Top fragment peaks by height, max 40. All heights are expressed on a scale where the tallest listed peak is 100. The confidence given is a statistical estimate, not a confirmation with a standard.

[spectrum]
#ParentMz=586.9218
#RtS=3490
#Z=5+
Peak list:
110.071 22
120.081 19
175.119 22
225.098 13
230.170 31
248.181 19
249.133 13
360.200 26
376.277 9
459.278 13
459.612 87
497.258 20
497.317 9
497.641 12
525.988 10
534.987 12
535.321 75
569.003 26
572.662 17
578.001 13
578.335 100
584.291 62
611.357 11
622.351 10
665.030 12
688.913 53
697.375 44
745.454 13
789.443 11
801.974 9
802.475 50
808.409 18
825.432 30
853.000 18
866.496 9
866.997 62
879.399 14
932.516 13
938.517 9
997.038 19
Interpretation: (+229.16)-K(+229.16)K(+229.16)MEGDLNEMEIQLSHANR
Confidence: 99%
Modified residues: a TMT 6/10/11-plex tag on the N-terminus, a TMT 6/10/11-plex tag on K1 and a TMT 6/10/11-plex tag on K2 | Elemental formula: C116[13C]12H215N32[15N]3O38S2 | Error: +0.1 ppm | Explained intensity: 77% | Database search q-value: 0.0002 | Precursor neutral mass: 2929.573 Da | Order not fixed by the main ion series: K1-D6, A17-N18
Peak identities:
175.119 → y_1
360.200 → y_3
497.258 → y_4
249.133 → y_4++
584.291 → y_5
697.375 → y_6
825.432 → y_7
938.517 → y_8
688.913 → b_6++
459.612 → b_6+++
745.454 → b_7++
802.475 → b_8++
535.321 → b_8+++
866.997 → b_9++
578.335 → b_9+++
932.516 → b_10++
997.038 → b_11++
665.030 → b_11+++
808.409 → y_7-NH3
225.098 → internal SH
110.071 → imm(H)
230.170 → tag ion

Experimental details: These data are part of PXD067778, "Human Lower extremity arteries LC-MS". Organism: Homo sapiens. Sample conditions: material: lower extremity artery. The protein sample was treated with trypsin for digestion. Spectra were acquired by HCD fragmentation; the instrument was TripleTOF 5600.